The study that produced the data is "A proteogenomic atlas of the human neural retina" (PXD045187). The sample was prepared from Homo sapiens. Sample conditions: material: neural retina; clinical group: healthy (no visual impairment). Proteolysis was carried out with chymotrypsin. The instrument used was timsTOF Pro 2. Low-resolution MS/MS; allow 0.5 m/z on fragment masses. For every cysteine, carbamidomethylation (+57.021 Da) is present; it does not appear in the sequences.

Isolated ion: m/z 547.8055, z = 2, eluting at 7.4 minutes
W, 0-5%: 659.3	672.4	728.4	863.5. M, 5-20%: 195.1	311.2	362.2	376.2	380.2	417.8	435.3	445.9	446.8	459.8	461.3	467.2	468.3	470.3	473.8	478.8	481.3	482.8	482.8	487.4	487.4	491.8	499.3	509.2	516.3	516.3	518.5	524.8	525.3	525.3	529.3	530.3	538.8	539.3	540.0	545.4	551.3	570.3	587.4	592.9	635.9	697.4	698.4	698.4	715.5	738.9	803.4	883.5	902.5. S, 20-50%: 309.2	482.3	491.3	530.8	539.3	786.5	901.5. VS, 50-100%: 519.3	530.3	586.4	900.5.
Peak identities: y(8) (900.5), y(5) (586.4), y(9)^2+ (519.3), y(7) (786.5), b(9)^2+ (482.3), b(5)-H2O (491.3), y(8) iso1 (901.5), b(3) (309.2), y(5) iso1 (587.4), y(6) (715.5), y(4) (487.4), y(6)-NH3 (698.4), b(5) (509.2), y(8)-NH3 (883.5), b(4) (380.2), y(6)-H2O (697.4), b(4)-H2O (362.2), b(2) (195.1)
Candidate sequences:
- GHNAEVRKAL - 99%
PTMs: none
Molecular formula: C46H79N17O14
Intensity explained: 53%
Bonds covered: 7 of 9
Neutral mass: 1093.596 Da
Cleavage: one end was not made by the enzyme
Order not shown by the fragments: R7-A9